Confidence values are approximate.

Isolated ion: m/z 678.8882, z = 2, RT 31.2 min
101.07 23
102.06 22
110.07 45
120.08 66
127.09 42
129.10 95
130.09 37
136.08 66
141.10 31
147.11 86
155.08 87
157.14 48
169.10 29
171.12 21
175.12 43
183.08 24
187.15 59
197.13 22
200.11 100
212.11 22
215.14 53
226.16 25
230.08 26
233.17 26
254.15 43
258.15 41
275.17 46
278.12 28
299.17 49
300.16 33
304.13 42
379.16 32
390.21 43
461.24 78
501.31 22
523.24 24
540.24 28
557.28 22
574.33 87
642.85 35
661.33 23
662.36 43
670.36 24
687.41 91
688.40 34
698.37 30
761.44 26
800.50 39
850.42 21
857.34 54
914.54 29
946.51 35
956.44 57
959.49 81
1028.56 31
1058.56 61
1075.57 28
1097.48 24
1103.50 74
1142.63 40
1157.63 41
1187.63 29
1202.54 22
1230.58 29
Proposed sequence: LTNNNLLLADQK
Confidence: confident
Formula: C58H101N17O20 | Matched intensity: 37% | Backbone bonds with an ion: 10 of 11 | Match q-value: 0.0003 | Protein match: Unconventional myosin-Ib (MYO1B, O43795) | Residues: 1010-1021 | Termini: one end was not made by the enzyme
Fragment assignments:
101.07 23 Q immonium
102.06 22 none
110.07 45 none
120.08 66 none
127.09 42 none
129.10 95 y1-H2O+
130.09 37 y1-NH3+
136.08 66 none
141.10 31 none
147.11 86 y1+
155.08 87 none
157.14 48 none
169.10 29 none
171.12 21 none
175.12 43 none
183.08 24 none
187.15 59 a2+
197.13 22 b2-H2O+
200.11 100 none
212.11 22 none
215.14 53 b2+
226.16 25 none
230.08 26 none
233.17 26 none
254.15 43 none
258.15 41 y2-NH3+
275.17 46 y2+
278.12 28 none
299.17 49 none
300.16 33 int(LAD)
304.13 42 none
379.16 32 none
390.21 43 y3+
461.24 78 y4+
501.31 22 none
523.24 24 none
540.24 28 b5-NH3+
557.28 22 b5+
574.33 87 y5+
642.85 35 none
661.33 23 none
662.36 43 none
670.36 24 b6+
687.41 91 y6+
688.40 34 none
698.37 30 none
761.44 26 none
800.50 39 y7+
850.42 21 none
857.34 54 none
914.54 29 y8+
946.51 35 none
956.44 57 none
959.49 81 none
1028.56 31 y9+
1058.56 61 none
1075.57 28 none
1097.48 24 none
1103.50 74 none
1142.63 40 y10+
1157.63 41 none
1187.63 29 none
1202.54 22 none
1230.58 29 none

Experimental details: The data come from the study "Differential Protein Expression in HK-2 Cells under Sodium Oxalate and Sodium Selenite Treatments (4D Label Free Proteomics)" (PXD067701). The biological source of the sample is Homo sapiens. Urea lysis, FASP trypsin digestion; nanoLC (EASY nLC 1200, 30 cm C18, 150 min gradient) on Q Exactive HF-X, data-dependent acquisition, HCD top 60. Sample details: strain: HK-2; material: cells; treatment: sodium oxalate. Enzyme used for proteolysis: trypsin. Fragmentation type: HCD.